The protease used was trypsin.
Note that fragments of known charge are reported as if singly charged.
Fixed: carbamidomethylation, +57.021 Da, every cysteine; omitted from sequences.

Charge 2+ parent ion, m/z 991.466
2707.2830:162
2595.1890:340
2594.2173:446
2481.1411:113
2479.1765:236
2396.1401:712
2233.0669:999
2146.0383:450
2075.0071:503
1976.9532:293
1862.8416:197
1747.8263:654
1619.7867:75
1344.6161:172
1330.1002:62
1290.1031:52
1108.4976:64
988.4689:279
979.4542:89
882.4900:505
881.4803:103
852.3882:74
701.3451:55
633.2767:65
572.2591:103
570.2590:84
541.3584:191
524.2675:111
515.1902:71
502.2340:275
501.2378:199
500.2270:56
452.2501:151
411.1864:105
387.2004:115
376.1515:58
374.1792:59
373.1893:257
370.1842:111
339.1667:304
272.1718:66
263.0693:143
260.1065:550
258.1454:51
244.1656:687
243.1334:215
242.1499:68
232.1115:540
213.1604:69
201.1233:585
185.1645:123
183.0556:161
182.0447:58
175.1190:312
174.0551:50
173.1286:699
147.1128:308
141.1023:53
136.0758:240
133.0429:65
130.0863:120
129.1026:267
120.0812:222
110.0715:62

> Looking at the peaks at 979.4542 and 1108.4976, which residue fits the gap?
The peaks are 129.0434 apart, matching glutamate (E) with residue mass 129.0426.

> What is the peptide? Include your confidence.
CVIEMLQEMFGDDAVPK, strong

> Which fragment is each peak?
120.0812: imm F
129.1026: y1-H2O
130.0863: y1-NH3
133.0429: a1
147.1128: y1
232.1115: a2
244.1656: y2
260.1065: b2
373.1893: b3
502.2340: b4
633.2767: b5
701.3451: y7
979.4542: y9
1108.4976: y10

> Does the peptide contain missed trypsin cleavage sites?
There are none.

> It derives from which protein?
SFRICE_006707 (SFRICE_006707, A0A2H1VQI7, Spodoptera frugiperda), residues 618 to 634; it is shared, with other genes numbering 1.

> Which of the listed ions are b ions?
b2, b3, b4 and b5.